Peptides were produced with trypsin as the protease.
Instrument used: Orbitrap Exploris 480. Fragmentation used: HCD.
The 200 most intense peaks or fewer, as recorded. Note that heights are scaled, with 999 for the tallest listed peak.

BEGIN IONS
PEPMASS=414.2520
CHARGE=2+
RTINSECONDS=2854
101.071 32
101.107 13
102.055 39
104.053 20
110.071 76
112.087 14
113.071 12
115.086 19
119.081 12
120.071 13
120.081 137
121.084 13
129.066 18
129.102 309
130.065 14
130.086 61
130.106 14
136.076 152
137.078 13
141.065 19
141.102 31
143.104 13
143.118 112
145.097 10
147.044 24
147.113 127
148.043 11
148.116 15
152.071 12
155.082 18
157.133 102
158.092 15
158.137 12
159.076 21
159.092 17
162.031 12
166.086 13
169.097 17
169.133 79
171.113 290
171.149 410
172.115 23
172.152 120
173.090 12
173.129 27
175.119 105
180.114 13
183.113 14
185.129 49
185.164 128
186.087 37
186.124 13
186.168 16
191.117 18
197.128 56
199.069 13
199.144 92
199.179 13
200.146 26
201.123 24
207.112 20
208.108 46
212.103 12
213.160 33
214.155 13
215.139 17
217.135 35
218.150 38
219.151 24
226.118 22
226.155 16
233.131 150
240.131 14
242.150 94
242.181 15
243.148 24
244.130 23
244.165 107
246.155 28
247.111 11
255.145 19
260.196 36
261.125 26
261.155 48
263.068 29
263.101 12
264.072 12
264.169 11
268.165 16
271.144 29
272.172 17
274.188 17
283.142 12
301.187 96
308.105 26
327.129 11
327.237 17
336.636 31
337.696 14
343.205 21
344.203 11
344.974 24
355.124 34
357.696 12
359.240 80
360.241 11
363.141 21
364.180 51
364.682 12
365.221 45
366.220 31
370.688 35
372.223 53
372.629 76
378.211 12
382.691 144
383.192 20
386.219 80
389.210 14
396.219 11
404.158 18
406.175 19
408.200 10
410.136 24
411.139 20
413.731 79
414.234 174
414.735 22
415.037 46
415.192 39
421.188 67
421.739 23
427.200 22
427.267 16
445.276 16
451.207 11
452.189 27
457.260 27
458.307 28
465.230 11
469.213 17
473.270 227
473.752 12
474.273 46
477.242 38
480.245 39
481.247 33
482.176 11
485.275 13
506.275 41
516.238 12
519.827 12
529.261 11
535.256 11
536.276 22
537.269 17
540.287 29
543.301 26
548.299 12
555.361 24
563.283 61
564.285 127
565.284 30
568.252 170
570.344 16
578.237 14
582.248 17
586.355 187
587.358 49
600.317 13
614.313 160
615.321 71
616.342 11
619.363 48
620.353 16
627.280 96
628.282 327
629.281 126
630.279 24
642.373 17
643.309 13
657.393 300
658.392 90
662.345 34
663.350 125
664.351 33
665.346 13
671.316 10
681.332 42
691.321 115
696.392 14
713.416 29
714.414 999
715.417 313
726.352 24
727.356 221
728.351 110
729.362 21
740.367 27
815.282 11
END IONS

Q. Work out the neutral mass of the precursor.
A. By the relation M = (m/z − 1.00728) × 2, M is 826.489 Da.

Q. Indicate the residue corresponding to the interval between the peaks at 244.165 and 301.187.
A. Spacing 57.022 -> glycine (G), residue mass 57.021.

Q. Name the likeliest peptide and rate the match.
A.
  LGAITAGPK	0.99

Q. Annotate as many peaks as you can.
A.
mz,ion
101.107,imm. K
129.102,y1-H2O
130.086,y1-NH3
130.106,y1-H2O iso1
143.118,a2
147.113,y1
148.116,y1 iso1
171.113,b2
172.115,b2 iso1
214.155,a3
226.118,int. AGP
226.155,y2-H2O
242.150,b3
244.165,y2
301.187,y3
372.223,y4
473.270,y5
474.273,y5 iso1
586.355,y6
587.358,y6 iso1
657.393,y7
658.392,y7 iso1
714.414,y8
715.417,y8 iso1
Probably mixed in: VVM[Oxidation]DFAK, charge 2, m/z 413.21; its peaks: b2 199.144, y2 218.150, y3 365.221, y4 480.245, y5 627.280, y6 726.352